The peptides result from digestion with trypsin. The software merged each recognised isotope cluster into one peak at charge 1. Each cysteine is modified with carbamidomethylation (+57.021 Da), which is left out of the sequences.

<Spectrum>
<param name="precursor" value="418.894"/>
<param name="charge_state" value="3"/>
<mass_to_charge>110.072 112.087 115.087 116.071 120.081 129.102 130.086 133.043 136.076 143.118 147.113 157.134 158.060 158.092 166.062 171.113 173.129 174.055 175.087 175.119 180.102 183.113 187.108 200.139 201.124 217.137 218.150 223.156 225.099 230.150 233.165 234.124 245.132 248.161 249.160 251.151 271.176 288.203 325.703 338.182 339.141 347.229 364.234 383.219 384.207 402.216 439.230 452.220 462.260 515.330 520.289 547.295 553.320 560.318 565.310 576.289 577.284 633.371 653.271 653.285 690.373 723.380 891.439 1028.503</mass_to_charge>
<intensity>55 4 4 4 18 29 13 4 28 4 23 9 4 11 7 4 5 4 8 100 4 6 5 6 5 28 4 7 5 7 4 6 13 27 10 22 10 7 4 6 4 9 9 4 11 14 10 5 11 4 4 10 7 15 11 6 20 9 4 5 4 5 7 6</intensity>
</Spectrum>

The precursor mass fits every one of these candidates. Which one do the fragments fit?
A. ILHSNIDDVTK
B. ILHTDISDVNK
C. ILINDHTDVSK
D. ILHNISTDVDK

Candidate A: ILHSNIDDVTK. Matches (b and y ions) = 10 for A, 5 for B, 2 for C and 5 for D.

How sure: 99%
Identified fragments: 110.072 [Imm-H], 116.071 [y2-NH3++], 129.102 [y1-H2O], 130.086 [y1-NH3], 147.113 [y1], 230.150 [y2-H2O], 248.161 [y2], 338.182 [internal LHS], 339.141 [internal HSN], 347.229 [y3], 364.234 [b3], 462.260 [y4], 547.295 [b5-H2O], 565.310 [b5], 577.284 [y5], 690.373 [y6], 891.439 [y8], 1028.503 [y9]